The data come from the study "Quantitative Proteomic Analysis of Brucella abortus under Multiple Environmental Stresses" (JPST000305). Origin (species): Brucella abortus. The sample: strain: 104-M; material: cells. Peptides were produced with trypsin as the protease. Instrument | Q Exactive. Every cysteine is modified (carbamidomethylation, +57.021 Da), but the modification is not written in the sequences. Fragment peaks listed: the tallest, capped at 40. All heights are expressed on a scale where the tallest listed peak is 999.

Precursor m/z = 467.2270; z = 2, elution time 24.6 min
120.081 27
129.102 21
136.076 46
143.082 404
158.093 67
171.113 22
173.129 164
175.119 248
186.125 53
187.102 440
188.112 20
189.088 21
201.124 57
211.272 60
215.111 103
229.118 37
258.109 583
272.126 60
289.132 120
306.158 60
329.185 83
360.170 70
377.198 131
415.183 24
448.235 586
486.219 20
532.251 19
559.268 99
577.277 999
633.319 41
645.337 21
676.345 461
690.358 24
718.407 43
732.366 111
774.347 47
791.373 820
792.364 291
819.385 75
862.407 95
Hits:
1. AADVEAAMR, 99%
Modified residues: none
Elemental formula: C37H64N12O14S
Backbone bonds with an ion: 8 of 8
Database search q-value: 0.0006
Species: Brucella abortus
Precursor neutral mass: 932.439 Da
Order not fixed by the main ion series: none
Assignments: y1 +R at 175.119, y2 +M at 306.158, y3 +A at 377.198, y4 +A at 448.235, y5 +E at 577.277, y6 +V at 676.345, y7 +D at 791.373, y8 +A at 862.407, b2 +AA at 143.082, b3 +D at 258.109, b5 +VE at 486.219, y1-NH3 at 158.093, y2-NH3 at 289.132, y3-NH3 at 360.170, y5-H2O at 559.268, y7-NH3 at 774.347, int. VE-CO at 201.124, int. VE at 229.118, int. EAA at 272.126, int. ADVE at 415.183